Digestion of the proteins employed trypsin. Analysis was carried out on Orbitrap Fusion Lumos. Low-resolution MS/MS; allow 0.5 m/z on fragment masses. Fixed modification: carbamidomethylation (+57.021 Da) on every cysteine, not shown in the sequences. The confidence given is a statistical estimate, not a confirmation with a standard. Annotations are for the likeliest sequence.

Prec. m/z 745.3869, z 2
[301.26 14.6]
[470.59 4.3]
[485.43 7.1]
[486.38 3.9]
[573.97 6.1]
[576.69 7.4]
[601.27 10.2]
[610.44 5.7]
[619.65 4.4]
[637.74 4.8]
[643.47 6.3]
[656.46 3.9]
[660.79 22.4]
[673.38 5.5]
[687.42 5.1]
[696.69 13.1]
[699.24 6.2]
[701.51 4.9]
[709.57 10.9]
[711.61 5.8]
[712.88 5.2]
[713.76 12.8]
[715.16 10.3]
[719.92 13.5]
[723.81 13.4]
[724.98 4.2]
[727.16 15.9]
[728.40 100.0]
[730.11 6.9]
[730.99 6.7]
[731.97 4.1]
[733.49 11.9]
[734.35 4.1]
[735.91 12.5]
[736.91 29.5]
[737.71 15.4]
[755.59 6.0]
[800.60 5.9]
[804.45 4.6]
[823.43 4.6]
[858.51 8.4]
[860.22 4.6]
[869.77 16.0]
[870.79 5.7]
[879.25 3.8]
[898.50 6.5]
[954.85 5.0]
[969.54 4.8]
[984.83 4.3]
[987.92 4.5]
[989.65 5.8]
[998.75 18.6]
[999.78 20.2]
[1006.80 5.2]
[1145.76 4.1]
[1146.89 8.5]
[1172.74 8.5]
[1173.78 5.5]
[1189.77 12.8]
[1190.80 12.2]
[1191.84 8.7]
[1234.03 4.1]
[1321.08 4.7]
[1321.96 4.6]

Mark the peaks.
301.26 y3+, 485.43 y5+, 755.59 y8+, 869.77 y9+, 998.75 y10+, 1145.76 y11+, 660.79 y13++, 1189.77 b12+, 1172.74 b12-NH3+, 870.79 y9+ 13C, 1173.78 b12-NH3+ 13C

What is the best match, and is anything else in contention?
VASSFENNGVAIGPK
Match probability: 0.99
Other contenders: none

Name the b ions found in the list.
b12.

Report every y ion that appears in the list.
y3, y5, y8, y9, y10, y11 and y13.

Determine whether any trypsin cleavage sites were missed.
None present.